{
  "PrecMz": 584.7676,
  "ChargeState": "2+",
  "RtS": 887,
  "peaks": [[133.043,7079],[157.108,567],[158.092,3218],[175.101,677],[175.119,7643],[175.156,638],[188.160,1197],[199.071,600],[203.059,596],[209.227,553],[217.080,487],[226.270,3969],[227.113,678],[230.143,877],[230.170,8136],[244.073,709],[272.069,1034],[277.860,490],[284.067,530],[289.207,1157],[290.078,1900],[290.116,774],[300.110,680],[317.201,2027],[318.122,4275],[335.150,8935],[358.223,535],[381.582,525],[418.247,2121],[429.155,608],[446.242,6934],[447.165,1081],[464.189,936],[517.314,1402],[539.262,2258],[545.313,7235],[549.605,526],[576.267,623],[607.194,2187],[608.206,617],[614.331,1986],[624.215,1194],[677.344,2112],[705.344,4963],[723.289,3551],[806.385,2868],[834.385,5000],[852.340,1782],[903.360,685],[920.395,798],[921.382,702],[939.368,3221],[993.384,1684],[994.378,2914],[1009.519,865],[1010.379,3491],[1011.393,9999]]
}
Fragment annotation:
| m/z | ion |
|---|---|
| 175.119 | y1 |
| 335.150 | y2 |
| 464.189 | y3 |
| 624.215 | y4 |
| 723.289 | y5 |
| 852.340 | y6 |
| 317.201 | b1 |
| 446.242 | b2 |
| 545.313 | b3 |
| 705.344 | b4 |
| 834.385 | b5 |
| 157.108 | y1-H2O |
| 158.092 | y1-NH3 |
| 318.122 | y2-NH3 |
| 447.165 | y3-NH3 |
| 607.194 | y4-NH3 |
| 289.207 | a1 |
| 418.247 | a2 |
| 517.314 | a3 |
| 677.344 | a4 |
| 806.385 | a5 |
| 272.069 | internal-C(cam)E-H2O |
| 290.078 | internal-C(cam)E |
| 133.043 | imm. C(cam) |
| 230.170 | whole tag |
Putative peptide: (tmt)-SEVC(cam)EC(cam)R [secure, 99%]
Modifications: a TMT 6/10/11-plex tag on the N-terminus, carbamidomethylation on C4 and carbamidomethylation on C6; Molecular formula: C42[13C]4H78N13[15N]O17S2; Error: -0.8 ppm; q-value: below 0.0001; Neutral mass: 1167.521 Da; Residues whose order the peaks leave open: none

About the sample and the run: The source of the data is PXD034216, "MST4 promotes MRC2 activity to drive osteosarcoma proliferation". The sample was taken from Homo sapiens. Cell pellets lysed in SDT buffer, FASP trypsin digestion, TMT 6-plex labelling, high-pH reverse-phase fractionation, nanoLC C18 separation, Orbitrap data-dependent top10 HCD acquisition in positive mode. Recorded for this sample: strain: SaOS-2; material: osteosarcoma cells; tmt mix: MST4 overexpression and empty vector control, three replicates each. Digestion of the proteins employed trypsin. Setup: Orbitrap Fusion, HCD.